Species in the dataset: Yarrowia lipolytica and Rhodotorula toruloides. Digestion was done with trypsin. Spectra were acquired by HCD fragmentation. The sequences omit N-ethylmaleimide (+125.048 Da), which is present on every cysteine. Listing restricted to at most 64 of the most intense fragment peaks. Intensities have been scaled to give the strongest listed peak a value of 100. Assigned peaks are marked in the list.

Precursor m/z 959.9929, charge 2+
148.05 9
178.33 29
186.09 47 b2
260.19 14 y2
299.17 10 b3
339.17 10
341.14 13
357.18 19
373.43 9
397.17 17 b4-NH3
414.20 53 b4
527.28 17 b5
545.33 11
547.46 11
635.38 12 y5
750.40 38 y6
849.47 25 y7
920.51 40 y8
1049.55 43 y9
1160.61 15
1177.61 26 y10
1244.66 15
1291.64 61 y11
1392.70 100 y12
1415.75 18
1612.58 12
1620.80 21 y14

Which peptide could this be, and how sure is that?
ANLDITNQEAVDDFLIK
Certainty: 99%

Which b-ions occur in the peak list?
b2, b3, b4 and b5.

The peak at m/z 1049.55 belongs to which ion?
For m/z 1049.55, the assignment is y9: the last 9 residues (EAVDDFLIK), charge 1+.